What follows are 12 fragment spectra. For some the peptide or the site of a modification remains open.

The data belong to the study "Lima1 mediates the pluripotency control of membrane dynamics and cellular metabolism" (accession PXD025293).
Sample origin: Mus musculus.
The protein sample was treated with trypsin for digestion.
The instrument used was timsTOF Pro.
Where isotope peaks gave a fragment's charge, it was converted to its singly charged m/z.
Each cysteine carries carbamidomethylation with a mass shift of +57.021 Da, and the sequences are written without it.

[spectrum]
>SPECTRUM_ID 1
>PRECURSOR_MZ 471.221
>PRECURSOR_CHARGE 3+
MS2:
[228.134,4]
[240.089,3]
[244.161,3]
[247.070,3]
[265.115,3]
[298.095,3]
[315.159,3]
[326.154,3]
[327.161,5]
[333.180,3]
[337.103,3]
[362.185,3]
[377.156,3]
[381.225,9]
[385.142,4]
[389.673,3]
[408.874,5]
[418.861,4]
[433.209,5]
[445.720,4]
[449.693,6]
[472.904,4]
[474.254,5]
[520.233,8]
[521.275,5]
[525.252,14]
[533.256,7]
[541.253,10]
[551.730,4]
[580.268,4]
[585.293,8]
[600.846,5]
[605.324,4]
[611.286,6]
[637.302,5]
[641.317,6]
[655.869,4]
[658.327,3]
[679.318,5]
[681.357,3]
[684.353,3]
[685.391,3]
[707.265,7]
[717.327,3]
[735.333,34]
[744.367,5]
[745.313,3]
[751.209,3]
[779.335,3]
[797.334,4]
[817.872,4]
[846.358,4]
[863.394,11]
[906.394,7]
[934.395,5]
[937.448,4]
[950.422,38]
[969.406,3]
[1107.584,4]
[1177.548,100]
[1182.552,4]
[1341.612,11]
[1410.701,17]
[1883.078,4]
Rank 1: AYGAVSQGHCHPK [very high]
Elemental formula: C60H90N20O18S; Calculated mass: 1410.6463 Da; Intensity explained: 50%; Backbone bonds with an ion: 8 of 12; Organism: Mus musculus; Neutral mass: 1410.641 Da
Peak assignments: {"GAV internal": 228.13, "y2": 244.16, "HC internal": 298.10, "y3": 381.23, "y9 2+": 525.25, "y4": 541.25, "y11-H2O 2+": 580.27, "b8-NH3": 717.33, "y6": 735.33, "y7-NH3": 846.36, "y7": 863.39, "y8": 950.42, "y11": 1177.55}

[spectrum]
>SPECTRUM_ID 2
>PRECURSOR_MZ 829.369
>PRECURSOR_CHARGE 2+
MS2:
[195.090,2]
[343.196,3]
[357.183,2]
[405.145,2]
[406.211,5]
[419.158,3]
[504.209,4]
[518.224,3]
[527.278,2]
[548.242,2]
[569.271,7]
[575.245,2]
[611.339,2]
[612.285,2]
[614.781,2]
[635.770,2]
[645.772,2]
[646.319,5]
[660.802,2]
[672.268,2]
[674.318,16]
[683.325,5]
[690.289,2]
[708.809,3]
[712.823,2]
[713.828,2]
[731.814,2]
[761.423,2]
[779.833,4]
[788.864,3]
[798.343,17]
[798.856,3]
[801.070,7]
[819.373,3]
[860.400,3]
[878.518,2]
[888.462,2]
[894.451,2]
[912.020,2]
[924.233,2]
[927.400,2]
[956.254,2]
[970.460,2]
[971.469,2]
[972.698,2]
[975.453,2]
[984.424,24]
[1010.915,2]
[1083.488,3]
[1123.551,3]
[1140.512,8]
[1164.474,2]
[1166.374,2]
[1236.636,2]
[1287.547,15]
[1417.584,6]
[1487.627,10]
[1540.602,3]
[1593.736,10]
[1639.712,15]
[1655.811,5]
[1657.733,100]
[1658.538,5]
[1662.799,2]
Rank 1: VAAEM[Oxidation]GVWDNYCVK [very high]
Elemental formula: C72H108N18O23S2; Calculated mass: 1656.7276 Da; Intensity explained: 65%; Backbone bonds with an ion: 11 of 13; Organism: Mus musculus; Neutral mass: 1656.723 Da
Peak assignments: {"AEM[Oxidation]G internal": 405.15, "y3": 406.21, "AAEM[Oxidation] internal": 419.16, "b5": 518.22, "y4": 569.27, "b6": 575.25, "y10-NH3 2+": 635.77, "a7": 646.32, "b7": 674.32, "y5": 683.33, "y11 2+": 708.81, "y13 2+": 779.83, "y6": 798.34, "b8": 860.40, "y7": 984.42, "y8": 1083.49, "y9": 1140.51, "y10": 1287.55, "y12": 1487.63, "parent": 1657.73}

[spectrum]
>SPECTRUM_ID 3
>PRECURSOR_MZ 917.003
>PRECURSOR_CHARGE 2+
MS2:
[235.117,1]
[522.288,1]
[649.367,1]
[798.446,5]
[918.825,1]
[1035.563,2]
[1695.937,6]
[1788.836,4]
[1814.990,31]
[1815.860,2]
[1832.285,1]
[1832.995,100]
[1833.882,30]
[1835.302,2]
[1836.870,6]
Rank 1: HPSILTCLLPQLTSPR [high]
Elemental formula: C81H137N23O23S; Calculated mass: 1831.9978 Da; Intensity explained: 60%; Backbone bonds with an ion: 4 of 15; Organism: Mus musculus; Neutral mass: 1831.991 Da
Peak assignments: {"b2": 235.12, "b6": 649.37, "y7": 798.45, "b9": 1035.56, "y15": 1695.94, "parent": 1833.00}

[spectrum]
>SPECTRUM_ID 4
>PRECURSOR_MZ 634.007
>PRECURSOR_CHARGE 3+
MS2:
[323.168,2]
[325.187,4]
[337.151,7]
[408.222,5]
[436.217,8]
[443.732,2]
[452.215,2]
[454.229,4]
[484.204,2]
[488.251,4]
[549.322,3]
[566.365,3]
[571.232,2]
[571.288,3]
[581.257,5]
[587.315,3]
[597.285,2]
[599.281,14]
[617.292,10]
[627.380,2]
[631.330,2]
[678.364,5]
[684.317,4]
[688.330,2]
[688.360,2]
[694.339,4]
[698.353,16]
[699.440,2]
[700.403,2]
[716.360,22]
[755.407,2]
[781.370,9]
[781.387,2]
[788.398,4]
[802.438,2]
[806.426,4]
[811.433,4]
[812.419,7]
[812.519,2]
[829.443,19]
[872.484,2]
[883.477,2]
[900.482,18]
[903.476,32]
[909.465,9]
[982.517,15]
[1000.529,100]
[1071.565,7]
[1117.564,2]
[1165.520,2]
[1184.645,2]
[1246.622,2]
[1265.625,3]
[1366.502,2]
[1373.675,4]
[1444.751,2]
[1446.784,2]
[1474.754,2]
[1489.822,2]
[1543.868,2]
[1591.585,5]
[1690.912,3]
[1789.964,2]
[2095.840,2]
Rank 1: T[Dehydrated]VVAEYAIALAQKHM[Oxidation]TR [very low]; TVVAE[Dehydrated]YAIALAQKHM[Oxidation]TR [very low]
The peaks do not settle the modification site.
Neutral mass: 1898.999 Da
Peak assignments (best match): {"y5": 688.36, "b7-H2O": 698.35, "b7": 716.36, "b8-H2O": 811.43, "b8": 829.44, "a9": 872.48, "b9": 900.48, "y8-H2O": 982.52, "y8": 1000.53, "y9": 1071.57, "y10": 1184.65}

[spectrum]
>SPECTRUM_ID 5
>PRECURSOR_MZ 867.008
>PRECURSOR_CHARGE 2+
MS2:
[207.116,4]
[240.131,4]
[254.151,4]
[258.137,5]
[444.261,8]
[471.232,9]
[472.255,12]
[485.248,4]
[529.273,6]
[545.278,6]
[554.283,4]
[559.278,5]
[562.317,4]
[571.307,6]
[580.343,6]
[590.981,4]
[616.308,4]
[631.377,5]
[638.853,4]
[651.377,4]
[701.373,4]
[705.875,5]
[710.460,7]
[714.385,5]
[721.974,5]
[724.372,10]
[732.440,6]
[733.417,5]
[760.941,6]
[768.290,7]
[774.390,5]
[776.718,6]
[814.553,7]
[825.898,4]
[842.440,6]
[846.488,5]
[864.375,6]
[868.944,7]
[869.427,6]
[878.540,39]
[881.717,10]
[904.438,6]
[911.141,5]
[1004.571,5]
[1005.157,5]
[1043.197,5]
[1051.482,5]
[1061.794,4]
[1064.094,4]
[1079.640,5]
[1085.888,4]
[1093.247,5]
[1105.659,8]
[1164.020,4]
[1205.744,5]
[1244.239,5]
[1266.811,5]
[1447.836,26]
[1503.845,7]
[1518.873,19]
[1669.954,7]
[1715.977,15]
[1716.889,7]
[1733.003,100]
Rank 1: TLAWGVNLPAHTVIIK [high]
Elemental formula: C82H133N21O20; Calculated mass: 1732.0036 Da; Intensity explained: 45%; Backbone bonds with an ion: 7 of 15; Organism: Mus musculus; Neutral mass: 1732.001 Da
Peak assignments: {"a4": 444.26, "b4": 472.26, "b5": 529.27, "y12 2+": 631.38, "y6": 710.46, "b7-H2O": 724.37, "y8": 878.54, "y10": 1105.66, "y13": 1447.84, "y14": 1518.87, "parent": 1733.00}

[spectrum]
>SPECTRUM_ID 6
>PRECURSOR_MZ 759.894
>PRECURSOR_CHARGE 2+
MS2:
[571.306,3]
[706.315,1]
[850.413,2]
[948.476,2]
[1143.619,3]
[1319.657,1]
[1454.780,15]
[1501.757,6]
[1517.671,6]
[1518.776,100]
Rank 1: KAEEIVNGM[Oxidation]IEAAK [low]
Neutral mass: 1517.773 Da
Peak assignments: {"b5": 571.31, "y9": 948.48, "y12": 1319.66, "parent": 1518.78}

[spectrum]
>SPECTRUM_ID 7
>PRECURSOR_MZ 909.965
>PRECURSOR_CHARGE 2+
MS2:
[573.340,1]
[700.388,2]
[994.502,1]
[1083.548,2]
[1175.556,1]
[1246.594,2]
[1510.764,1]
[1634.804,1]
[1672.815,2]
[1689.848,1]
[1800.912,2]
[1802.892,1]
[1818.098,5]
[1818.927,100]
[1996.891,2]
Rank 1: AIQFLASVCERPHYK [high]
Elemental formula: C82H127N23O22S; Calculated mass: 1817.9247 Da; Intensity explained: 88%; Backbone bonds with an ion: 5 of 14; Organism: Mus musculus; Neutral mass: 1817.915 Da
Peak assignments: {"b5": 573.34, "y5": 700.39, "y9": 1175.56, "y10": 1246.59, "y13": 1634.80, "b14": 1672.82, "parent": 1818.93}

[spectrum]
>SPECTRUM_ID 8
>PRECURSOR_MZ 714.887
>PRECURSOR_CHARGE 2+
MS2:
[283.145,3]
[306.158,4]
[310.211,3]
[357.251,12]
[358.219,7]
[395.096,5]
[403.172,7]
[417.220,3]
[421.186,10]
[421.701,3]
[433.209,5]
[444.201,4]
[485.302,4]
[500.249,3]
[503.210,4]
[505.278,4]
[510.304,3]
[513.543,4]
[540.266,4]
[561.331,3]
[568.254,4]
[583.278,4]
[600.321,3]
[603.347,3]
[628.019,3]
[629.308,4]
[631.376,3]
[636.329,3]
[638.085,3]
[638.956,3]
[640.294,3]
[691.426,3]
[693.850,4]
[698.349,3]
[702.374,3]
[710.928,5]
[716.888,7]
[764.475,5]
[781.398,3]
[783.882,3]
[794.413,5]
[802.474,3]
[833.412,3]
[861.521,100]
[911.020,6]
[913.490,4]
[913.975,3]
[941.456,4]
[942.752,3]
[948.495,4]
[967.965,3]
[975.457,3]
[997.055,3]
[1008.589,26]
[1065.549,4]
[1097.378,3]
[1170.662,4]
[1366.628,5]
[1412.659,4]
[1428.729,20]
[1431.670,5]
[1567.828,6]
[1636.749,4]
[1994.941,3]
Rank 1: FSWFPIFFPIK [moderate]
Neutral mass: 1427.759 Da
Peak assignments: {"y3": 357.25, "b3-H2O": 403.17, "b3": 421.19, "FPIF internal": 505.28, "b4": 568.25, "y6": 764.48, "y7": 861.52, "y8": 1008.59}

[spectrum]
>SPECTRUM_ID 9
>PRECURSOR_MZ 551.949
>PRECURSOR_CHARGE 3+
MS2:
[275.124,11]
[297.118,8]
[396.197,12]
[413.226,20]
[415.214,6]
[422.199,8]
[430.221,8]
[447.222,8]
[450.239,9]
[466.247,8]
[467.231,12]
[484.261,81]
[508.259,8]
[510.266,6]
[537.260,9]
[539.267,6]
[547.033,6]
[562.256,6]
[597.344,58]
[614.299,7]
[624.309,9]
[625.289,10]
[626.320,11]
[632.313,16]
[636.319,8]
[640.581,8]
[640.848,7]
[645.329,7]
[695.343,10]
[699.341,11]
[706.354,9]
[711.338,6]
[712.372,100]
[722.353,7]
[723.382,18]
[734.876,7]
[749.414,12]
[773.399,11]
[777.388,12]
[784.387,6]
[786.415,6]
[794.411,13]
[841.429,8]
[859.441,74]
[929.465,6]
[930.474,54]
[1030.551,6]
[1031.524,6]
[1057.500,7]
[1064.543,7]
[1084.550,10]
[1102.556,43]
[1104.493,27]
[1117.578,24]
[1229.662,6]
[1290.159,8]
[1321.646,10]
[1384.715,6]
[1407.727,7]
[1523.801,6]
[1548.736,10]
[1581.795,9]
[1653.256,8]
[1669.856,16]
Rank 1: AGQ[Ammonia-loss]QGLSVAFDLATHR [very low]; AGQQ[Ammonia-loss]GLSVAFDLATHR [very low]
The peaks do not settle the modification site.
Neutral mass: 1652.825 Da
Peak assignments (best match): {"GQ[Ammonia-loss]Q internal": 297.12, "y3-NH3": 396.20, "y3": 413.23, "y7 2+": 430.22, "AFDL internal": 447.22, "y4-H2O": 466.25, "y4-NH3": 467.23, "y4": 484.26, "y5": 597.34, "b7": 625.29, "y6-NH3": 695.34, "b8-H2O": 706.35, "y6": 712.37, "b9-H2O": 777.39, "y7-H2O": 841.43, "y7": 859.44, "y8": 930.47, "b11": 1057.50, "y11": 1229.66}

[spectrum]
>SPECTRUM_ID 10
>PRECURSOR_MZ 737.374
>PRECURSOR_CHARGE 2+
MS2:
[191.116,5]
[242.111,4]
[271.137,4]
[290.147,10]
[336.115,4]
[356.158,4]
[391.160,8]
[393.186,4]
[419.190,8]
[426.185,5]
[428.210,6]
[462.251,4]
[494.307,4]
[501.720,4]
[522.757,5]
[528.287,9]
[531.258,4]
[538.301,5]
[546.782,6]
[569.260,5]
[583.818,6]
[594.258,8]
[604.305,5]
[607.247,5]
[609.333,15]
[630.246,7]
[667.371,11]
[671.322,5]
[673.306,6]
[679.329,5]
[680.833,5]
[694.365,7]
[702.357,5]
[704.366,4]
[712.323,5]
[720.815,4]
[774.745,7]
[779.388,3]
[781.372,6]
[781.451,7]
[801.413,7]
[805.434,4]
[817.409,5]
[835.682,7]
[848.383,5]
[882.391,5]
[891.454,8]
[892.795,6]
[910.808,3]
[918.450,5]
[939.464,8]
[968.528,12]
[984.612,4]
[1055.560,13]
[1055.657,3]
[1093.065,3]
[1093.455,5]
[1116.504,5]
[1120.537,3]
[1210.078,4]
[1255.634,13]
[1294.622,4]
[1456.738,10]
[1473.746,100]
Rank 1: AFAESSTLQIHNR [low]
Neutral mass: 1472.733 Da
Peak assignments: {"a2": 191.12, "b3": 290.15, "b4": 419.19, "y9 2+": 528.29, "y5": 667.37, "y8": 968.53, "y9": 1055.56, "y11": 1255.63, "parent": 1473.75}

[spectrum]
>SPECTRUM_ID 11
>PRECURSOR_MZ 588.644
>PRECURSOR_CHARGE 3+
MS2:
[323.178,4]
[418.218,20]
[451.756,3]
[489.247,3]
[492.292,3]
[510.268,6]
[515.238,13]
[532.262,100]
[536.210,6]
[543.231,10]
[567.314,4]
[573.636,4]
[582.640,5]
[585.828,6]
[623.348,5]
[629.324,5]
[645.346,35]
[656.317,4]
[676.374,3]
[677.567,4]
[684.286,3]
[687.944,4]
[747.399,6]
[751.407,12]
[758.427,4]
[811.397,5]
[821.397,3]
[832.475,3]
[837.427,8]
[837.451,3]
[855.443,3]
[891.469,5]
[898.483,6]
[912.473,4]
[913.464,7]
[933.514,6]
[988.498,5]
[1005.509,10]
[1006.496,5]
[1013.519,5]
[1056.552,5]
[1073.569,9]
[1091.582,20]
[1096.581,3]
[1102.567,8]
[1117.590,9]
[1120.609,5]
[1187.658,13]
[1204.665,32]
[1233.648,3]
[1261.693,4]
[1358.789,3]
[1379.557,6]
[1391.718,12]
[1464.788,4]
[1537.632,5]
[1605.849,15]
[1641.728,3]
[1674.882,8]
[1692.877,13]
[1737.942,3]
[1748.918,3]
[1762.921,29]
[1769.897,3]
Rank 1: ASTLHLQTGN[Ammonia-loss]LLNWGR [moderate]
Neutral mass: 1762.910 Da
Peak assignments: {"y5 2+": 323.18, "y3": 418.22, "LHLQ internal": 492.29, "b5": 510.27, "y4-NH3": 515.24, "y4": 532.26, "parent-H2O 3+": 582.64, "b6": 623.35, "y5": 645.35, "b7": 751.41, "y6": 758.43, "y7": 855.44, "b9-H2O": 891.47, "y8": 912.47, "b10-H2O": 988.50, "b10": 1006.50, "y9": 1013.52, "b11-NH3": 1102.57, "y12": 1391.72, "y14": 1605.85, "y15-H2O": 1674.88, "y15": 1692.88}

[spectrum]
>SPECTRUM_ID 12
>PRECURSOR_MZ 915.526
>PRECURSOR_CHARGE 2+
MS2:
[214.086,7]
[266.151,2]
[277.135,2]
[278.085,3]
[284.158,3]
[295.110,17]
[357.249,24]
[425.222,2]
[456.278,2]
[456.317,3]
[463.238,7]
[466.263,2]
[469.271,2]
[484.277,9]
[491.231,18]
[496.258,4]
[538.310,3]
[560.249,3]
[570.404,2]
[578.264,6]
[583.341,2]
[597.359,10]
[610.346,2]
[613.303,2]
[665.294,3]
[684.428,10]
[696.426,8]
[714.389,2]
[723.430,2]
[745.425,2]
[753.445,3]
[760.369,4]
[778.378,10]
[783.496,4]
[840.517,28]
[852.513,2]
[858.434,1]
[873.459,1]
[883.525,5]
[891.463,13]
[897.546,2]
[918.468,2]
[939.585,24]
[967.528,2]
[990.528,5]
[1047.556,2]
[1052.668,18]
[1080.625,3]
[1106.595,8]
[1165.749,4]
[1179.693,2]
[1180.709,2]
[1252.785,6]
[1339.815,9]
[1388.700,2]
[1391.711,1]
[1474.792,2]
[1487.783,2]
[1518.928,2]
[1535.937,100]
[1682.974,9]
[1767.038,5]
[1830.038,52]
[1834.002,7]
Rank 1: FM[Oxidation]PVSSLIVGVDLVPIK [very high]
Elemental formula: C86H144N18O23S; Calculated mass: 1829.0372 Da; Intensity explained: 81%; Backbone bonds with an ion: 12 of 16; Organism: Mus musculus; Neutral mass: 1829.037 Da
Peak assignments: {"PVS-H2O internal": 266.15, "PVS internal": 284.16, "b2": 295.11, "y3": 357.25, "y4": 456.32, "a4": 463.24, "PVSSL internal": 484.28, "b4": 491.23, "b5-H2O": 560.25, "b5": 578.26, "PVSSLI internal": 597.36, "b6": 665.29, "y6": 684.43, "b7-H2O": 760.37, "b7": 778.38, "y7": 783.50, "y8": 840.52, "b8-H2O": 873.46, "parent-CH4SO 2+": 883.53, "b8": 891.46, "y9": 939.59, "b9": 990.53, "b10": 1047.56, "y10": 1052.67, "y11": 1165.75, "y12": 1252.79, "y13": 1339.82, "y15": 1535.94, "y16": 1682.97, "parent": 1830.04}